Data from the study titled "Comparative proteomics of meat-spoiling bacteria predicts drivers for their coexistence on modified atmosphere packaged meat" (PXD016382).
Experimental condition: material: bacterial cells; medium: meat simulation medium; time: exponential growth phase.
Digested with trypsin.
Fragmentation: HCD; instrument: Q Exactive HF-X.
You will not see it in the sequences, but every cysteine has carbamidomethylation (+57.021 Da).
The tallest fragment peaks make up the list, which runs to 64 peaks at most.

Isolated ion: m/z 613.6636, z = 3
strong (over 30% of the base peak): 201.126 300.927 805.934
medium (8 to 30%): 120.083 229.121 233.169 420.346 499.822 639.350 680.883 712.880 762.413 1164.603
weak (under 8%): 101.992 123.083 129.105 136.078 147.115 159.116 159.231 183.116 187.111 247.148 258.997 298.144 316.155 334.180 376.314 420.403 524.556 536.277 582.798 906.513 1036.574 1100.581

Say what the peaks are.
[(147.115, "y1"), (536.277, "y4"), (906.513, "y7"), (1164.603, "y9"), (582.798, "y9^2"), (639.350, "y10^2"), (712.880, "y11^2"), (762.413, "y12^2"), (805.934, "y13^2"), (229.121, "b2"), (316.155, "b3"), (129.105, "y1-H2O"), (680.883, "y11-CH4SO^2"), (298.144, "b3-H2O"), (201.126, "a2"), (159.116, "int. SV-CO"), (187.111, "int. SV"), (247.148, "int. VF"), (334.180, "int. SVF"), (120.083, "imm. F")]

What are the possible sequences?
DLSVFIEELKEIM[Oxidation]EK
Reliability: 0.99

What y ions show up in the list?
y1, y4, y7, y9, y10, y11, y12 and y13.

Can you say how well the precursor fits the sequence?
We calculate m/z 613.6534, so the error is +16.7 ppm.